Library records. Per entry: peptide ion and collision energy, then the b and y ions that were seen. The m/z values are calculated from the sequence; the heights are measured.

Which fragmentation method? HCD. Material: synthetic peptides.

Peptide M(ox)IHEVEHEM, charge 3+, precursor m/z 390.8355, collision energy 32
mz 150.058, rel_int 1000, annotation y1
mz 279.101, rel_int 85, annotation y2
mz 322.639, rel_int 59, annotation y5(2+)
mz 398.186, rel_int 149, annotation b3
mz 416.160, rel_int 533, annotation y3
mz 455.690, rel_int 388, annotation y7(2+)
mz 512.232, rel_int 56, annotation y8(2+)
mz 545.202, rel_int 570, annotation y4
mz 644.271, rel_int 216, annotation y5
mz 755.339, rel_int 404, annotation b6
mz 773.313, rel_int 189, annotation y6

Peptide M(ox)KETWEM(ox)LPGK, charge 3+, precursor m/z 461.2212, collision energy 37
mz 147.113, rel_int 134, annotation y1
mz 151.097, rel_int 11, annotation y3(2+)
mz 204.134, rel_int 280, annotation y2
mz 276.138, rel_int 76, annotation b2
mz 281.157, rel_int 3, annotation y5(2+)
mz 301.187, rel_int 1000, annotation y3
mz 346.657, rel_int 6, annotation b5(2+)
mz 405.180, rel_int 54, annotation b3
mz 411.179, rel_int 4, annotation b6(2+)
mz 414.271, rel_int 128, annotation y4
mz 506.228, rel_int 51, annotation b4
mz 561.307, rel_int 70, annotation y5
mz 690.349, rel_int 51, annotation y6
mz 692.307, rel_int 37, annotation b5
mz 821.350, rel_int 22, annotation b6

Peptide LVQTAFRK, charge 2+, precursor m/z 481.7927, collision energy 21
mz 147.113, rel_int 51, annotation y1
mz 213.160, rel_int 459, annotation b2
mz 303.214, rel_int 39, annotation y2
mz 341.218, rel_int 208, annotation b3
mz 375.716, rel_int 997, annotation y6(2+)
mz 408.740, rel_int 29, annotation b7(2+)
mz 425.251, rel_int 331, annotation y7(2+)
mz 442.266, rel_int 57, annotation b4
mz 450.282, rel_int 116, annotation y3
mz 513.303, rel_int 37, annotation b5
mz 521.319, rel_int 171, annotation y4
mz 622.367, rel_int 583, annotation y5
mz 750.426, rel_int 1000, annotation y6
mz 816.473, rel_int 41, annotation b7
mz 849.494, rel_int 32, annotation y7

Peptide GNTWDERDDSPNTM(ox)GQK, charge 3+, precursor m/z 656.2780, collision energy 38
mz 147.113, rel_int 549, annotation y1
mz 172.072, rel_int 1000, annotation b2
mz 273.119, rel_int 273, annotation b3
mz 275.171, rel_int 134, annotation y2
mz 332.193, rel_int 723, annotation y3
mz 396.189, rel_int 304, annotation y7(2+)
mz 439.705, rel_int 35, annotation y8(2+)
mz 479.228, rel_int 160, annotation y4
mz 580.276, rel_int 257, annotation y5
mz 632.783, rel_int 81, annotation y11(2+)
mz 694.319, rel_int 299, annotation y6
mz 697.304, rel_int 285, annotation y12(2+)
mz 754.818, rel_int 249, annotation y13(2+)
mz 791.372, rel_int 348, annotation y7
mz 818.321, rel_int 69, annotation b14(2+)
mz 847.857, rel_int 95, annotation y14(2+)
mz 878.404, rel_int 94, annotation y8
mz 898.381, rel_int 62, annotation y15(2+)
mz 974.396, rel_int 35, annotation b8
mz 993.431, rel_int 34, annotation y9
mz 1089.423, rel_int 163, annotation b9
mz 1176.455, rel_int 65, annotation b10
mz 1273.508, rel_int 35, annotation b11

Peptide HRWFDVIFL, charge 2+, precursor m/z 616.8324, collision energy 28
mz 132.102, rel_int 74, annotation y1
mz 279.170, rel_int 627, annotation y2
mz 294.167, rel_int 39, annotation b2
mz 371.675, rel_int 269, annotation b5(2+)
mz 392.254, rel_int 30, annotation y3
mz 421.209, rel_int 578, annotation b6(2+)
mz 477.751, rel_int 504, annotation b7(2+)
mz 551.285, rel_int 258, annotation b8(2+)
mz 627.315, rel_int 35, annotation b4
mz 742.342, rel_int 189, annotation b5
mz 841.410, rel_int 736, annotation b6
mz 954.494, rel_int 1000, annotation b7
mz 1101.563, rel_int 123, annotation b8

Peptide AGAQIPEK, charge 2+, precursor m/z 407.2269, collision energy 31
mz 129.066, rel_int 255, annotation b2
mz 147.113, rel_int 102, annotation y1
mz 200.103, rel_int 218, annotation b3
mz 276.155, rel_int 57, annotation y2
mz 307.679, rel_int 21, annotation y5(2+)
mz 328.162, rel_int 92, annotation b4
mz 343.198, rel_int 16, annotation y6(2+)
mz 371.708, rel_int 3, annotation y7(2+)
mz 373.208, rel_int 1000, annotation y3
mz 441.246, rel_int 19, annotation b5
mz 486.292, rel_int 249, annotation y4
mz 614.351, rel_int 110, annotation y5
mz 667.341, rel_int 2, annotation b7
mz 685.388, rel_int 151, annotation y6
mz 742.409, rel_int 306, annotation y7

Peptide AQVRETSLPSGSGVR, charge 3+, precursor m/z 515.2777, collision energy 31
mz 175.119, rel_int 39, annotation y1
mz 200.103, rel_int 52, annotation b2
mz 274.187, rel_int 4, annotation y2
mz 292.661, rel_int 3, annotation b5(2+)
mz 299.171, rel_int 4, annotation b3
mz 330.177, rel_int 1000, annotation y7(2+)
mz 331.209, rel_int 11, annotation y3
mz 343.185, rel_int 8, annotation b6(2+)
mz 418.241, rel_int 38, annotation y4
mz 443.243, rel_int 11, annotation b8(2+)
mz 455.272, rel_int 16, annotation b4
mz 475.262, rel_int 239, annotation y5
mz 491.769, rel_int 4, annotation b9(2+)
mz 545.280, rel_int 12, annotation y11(2+)
mz 562.294, rel_int 516, annotation y6
mz 584.315, rel_int 14, annotation b5
mz 623.331, rel_int 20, annotation y12(2+)
mz 659.347, rel_int 997, annotation y7
mz 672.865, rel_int 66, annotation y13(2+)
mz 685.357, rel_int 31, annotation b14(2+)
mz 685.363, rel_int 31, annotation b6
mz 736.894, rel_int 2, annotation y14(2+)
mz 772.395, rel_int 393, annotation b7
mz 885.479, rel_int 464, annotation b8

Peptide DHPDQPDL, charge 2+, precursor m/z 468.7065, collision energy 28
mz 132.102, rel_int 317, annotation y1
mz 247.129, rel_int 42, annotation y2
mz 253.093, rel_int 204, annotation b2
mz 297.119, rel_int 43, annotation b5(2+)
mz 344.182, rel_int 343, annotation y3
mz 345.646, rel_int 23, annotation b6(2+)
mz 350.146, rel_int 15, annotation b3
mz 403.159, rel_int 30, annotation b7(2+)
mz 465.173, rel_int 142, annotation b4
mz 593.231, rel_int 1000, annotation b5
mz 684.320, rel_int 10, annotation y6
mz 690.284, rel_int 19, annotation b6
mz 805.311, rel_int 345, annotation b7

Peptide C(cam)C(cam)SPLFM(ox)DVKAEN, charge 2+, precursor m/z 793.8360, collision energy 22
mz 133.061, rel_int 46, annotation y1
mz 262.103, rel_int 34, annotation y2
mz 321.069, rel_int 430, annotation b2
mz 333.140, rel_int 60, annotation y3
mz 408.101, rel_int 483, annotation b3
mz 461.235, rel_int 236, annotation y4
mz 560.304, rel_int 130, annotation y5
mz 590.289, rel_int 37, annotation y10(2+)
mz 618.237, rel_int 116, annotation b5
mz 633.805, rel_int 57, annotation y11(2+)
mz 663.288, rel_int 202, annotation b11(2+)
mz 675.331, rel_int 140, annotation y6
mz 713.821, rel_int 148, annotation y12(2+)
mz 727.809, rel_int 1000, annotation b12(2+)
mz 765.306, rel_int 173, annotation b6
mz 822.366, rel_int 165, annotation y7
mz 912.341, rel_int 98, annotation b7
mz 969.435, rel_int 215, annotation y8
mz 1027.368, rel_int 49, annotation b8
mz 1126.437, rel_int 234, annotation b9
mz 1179.571, rel_int 518, annotation y10
mz 1266.604, rel_int 289, annotation y11

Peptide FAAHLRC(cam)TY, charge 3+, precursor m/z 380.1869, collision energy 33
mz 182.081, rel_int 313, annotation y1
mz 219.113, rel_int 69, annotation b2
mz 283.129, rel_int 64, annotation y2
mz 425.205, rel_int 875, annotation y6(2+)
mz 460.724, rel_int 144, annotation y7(2+)
mz 496.243, rel_int 177, annotation y8(2+)
mz 599.261, rel_int 335, annotation y4
mz 712.345, rel_int 1000, annotation y5
mz 849.404, rel_int 340, annotation y6
mz 920.441, rel_int 39, annotation y7

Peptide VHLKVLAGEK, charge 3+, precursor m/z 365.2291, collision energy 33
mz 147.113, rel_int 756, annotation y1
mz 237.135, rel_int 789, annotation b2
mz 239.660, rel_int 99, annotation b4(2+)
mz 259.153, rel_int 36, annotation y5(2+)
mz 276.155, rel_int 158, annotation y2
mz 289.195, rel_int 36, annotation b5(2+)
mz 333.177, rel_int 568, annotation y3
mz 350.219, rel_int 349, annotation b3
mz 372.734, rel_int 34, annotation y7(2+)
mz 404.214, rel_int 1000, annotation y4
mz 429.276, rel_int 30, annotation y8(2+)
mz 478.314, rel_int 120, annotation b4
mz 497.806, rel_int 80, annotation y9(2+)
mz 517.298, rel_int 429, annotation y5
mz 577.382, rel_int 74, annotation b5
mz 616.366, rel_int 323, annotation y6
mz 744.461, rel_int 144, annotation y7
mz 857.545, rel_int 68, annotation y8